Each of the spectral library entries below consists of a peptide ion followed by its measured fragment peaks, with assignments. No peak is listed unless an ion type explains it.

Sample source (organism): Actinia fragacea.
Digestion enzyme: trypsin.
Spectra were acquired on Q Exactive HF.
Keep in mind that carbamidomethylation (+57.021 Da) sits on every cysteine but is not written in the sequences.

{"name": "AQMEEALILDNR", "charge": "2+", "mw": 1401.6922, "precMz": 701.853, "productMz": [1203.597, 1072.556, 1054.550, 943.514, 814.470, 743.433, 630.354, 517.270, 461.166, 404.186, 289.160, 261.089, 259.091, 231.097, 201.087, 200.102, 183.075, 175.118, 102.055, 101.071], "RelativeIntensity": [64, 37, 7, 46, 46, 32, 46, 28, 9, 18, 61, 15, 7, 30, 7, 100, 40, 20, 12, 7], "label": ["y10", "y9", "y9-H2O", "y8", "y7", "y6", "y5", "y4", "int(MEEA)", "y3", "y2", "int(ME)", "int(EE)", "int(EE-CO)", "int(EA)", "b2", "b2-NH3", "y1", "immonium E", "immonium Q"]}
ID confidence: 99%

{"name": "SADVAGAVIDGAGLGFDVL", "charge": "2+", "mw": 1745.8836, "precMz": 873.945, "productMz": [1084.520, 945.457, 784.412, 766.401, 720.386, 671.334, 653.319, 643.338, 572.263, 554.252, 544.267, 532.272, 501.228, 483.217, 444.207, 433.204, 426.196, 419.189, 373.170, 355.159, 345.175, 320.123, 299.169, 286.138, 274.102, 263.101, 231.169, 215.102, 187.107, 171.112, 159.075, 120.080], "RelativeIntensity": [23, 25, 15, 16, 18, 62, 39, 15, 84, 53, 22, 15, 23, 44, 35, 20, 18, 21, 34, 27, 28, 74, 40, 17, 100, 13, 41, 40, 65, 19, 24, 68], "label": ["b13", "y10-H2O", "b9", "b9-H2O", "y7", "b8", "b8-H2O", "a8", "b7", "b7-H2O", "a7", "y5-H2O", "b6", "b6-H2O", "b5", "int(LGFD)", "b5-H2O", "int(GFDV)", "b4", "b4-H2O", "a4", "int(GFD)", "int(VAGA)", "int(ADV)", "b3", "int(FD)", "y2", "int(DV)", "int(DV-CO)", "int(VA)", "b2", "immonium F"]}
ID confidence: 90%